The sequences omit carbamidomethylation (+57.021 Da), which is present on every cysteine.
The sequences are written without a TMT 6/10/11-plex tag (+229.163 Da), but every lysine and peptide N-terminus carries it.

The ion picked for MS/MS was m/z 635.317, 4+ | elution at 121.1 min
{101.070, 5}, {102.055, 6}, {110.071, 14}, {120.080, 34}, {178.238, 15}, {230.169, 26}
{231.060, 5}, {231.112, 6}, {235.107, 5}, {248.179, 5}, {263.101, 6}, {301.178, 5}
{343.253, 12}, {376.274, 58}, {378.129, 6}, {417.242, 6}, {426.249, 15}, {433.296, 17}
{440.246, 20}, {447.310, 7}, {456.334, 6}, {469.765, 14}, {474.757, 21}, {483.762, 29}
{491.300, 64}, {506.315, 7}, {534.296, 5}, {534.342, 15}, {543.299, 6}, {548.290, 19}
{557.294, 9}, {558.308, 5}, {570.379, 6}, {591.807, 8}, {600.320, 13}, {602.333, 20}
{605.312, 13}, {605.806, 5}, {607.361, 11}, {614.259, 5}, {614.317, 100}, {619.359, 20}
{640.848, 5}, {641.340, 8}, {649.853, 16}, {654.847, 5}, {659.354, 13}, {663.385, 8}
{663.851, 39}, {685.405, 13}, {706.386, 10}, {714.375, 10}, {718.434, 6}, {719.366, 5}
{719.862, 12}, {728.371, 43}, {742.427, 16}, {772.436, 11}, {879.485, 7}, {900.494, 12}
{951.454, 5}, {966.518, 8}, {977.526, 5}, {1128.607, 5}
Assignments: 376.274 y1, 491.300 y2, 619.359 y3, 706.386 y4, 343.253 b1, 456.334 b2, 570.379 b3, 685.405 b4, 742.427 b5, 879.485 b6, 440.246 b6++, 966.518 b7, 483.762 b7++, 557.294 b8++, 614.317 b9++, 663.851 b10++, 728.371 b11++, 602.333 y3-NH3, 301.178 y3-H2O++, 474.757 b7-H2O++, 548.290 b8-H2O++, 605.312 b9-H2O++, 605.806 b9-NH3++, 654.847 b10-H2O++, 719.366 b11-H2O++, 719.862 b11-NH3++, 231.060 DD internal, 235.107 SF internal, 263.101 FD internal, 378.129 FDD internal, 101.070 immonium Q, 102.055 immonium E, 110.071 immonium H, 120.080 immonium F, 230.169 whole tag
Candidate: IINN[Deamidated]GHSFNVEFDDSQDK [near certain]
Modified residues: deamidation on N4; Bonds covered: 15 of 17; Protein's organism: Felis catus; Neutral mass: 2537.239 Da

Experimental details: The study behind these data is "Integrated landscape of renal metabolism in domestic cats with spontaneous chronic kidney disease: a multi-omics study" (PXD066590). Sample from Felis catus. Experimental condition: material: kidney cortex. The proteins had been digested by trypsin. Measurements were performed with Orbitrap Fusion Lumos as the instrument.